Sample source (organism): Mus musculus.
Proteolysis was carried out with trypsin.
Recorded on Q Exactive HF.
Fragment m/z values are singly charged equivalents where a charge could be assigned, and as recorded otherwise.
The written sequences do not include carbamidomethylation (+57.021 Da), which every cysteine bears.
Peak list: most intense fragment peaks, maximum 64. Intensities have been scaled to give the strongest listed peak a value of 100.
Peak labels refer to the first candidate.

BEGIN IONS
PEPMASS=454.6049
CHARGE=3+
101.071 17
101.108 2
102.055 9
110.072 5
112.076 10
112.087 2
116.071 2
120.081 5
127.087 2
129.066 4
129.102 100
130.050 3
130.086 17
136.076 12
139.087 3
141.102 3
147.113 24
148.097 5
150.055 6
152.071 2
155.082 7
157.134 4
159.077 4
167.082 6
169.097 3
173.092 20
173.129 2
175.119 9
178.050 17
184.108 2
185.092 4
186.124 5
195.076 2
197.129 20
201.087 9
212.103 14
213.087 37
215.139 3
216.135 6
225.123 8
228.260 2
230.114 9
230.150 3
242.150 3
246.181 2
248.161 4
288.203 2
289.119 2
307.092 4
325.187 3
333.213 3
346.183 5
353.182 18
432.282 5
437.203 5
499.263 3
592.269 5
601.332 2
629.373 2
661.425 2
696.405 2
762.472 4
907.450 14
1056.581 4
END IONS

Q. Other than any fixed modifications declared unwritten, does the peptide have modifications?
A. No reportable modification.

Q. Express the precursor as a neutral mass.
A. That works out to 1360.793 Da: (m/z − 1.00728) × 3.

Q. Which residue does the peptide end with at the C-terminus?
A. K (lysine).

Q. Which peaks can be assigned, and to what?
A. 129.102 [y1-18]; 147.113 [y1]; 173.092 [a2]; 130.086 [y1-17]; 102.055 [imm E]; 201.087 [b2]; 432.282 [y4]; 762.472 [y7]; 333.213 [y3]; 101.108 [imm K]; 661.425 [y6]; 246.181 [y2]

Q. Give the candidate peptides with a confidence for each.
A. AESKAITTKVSVK 0.99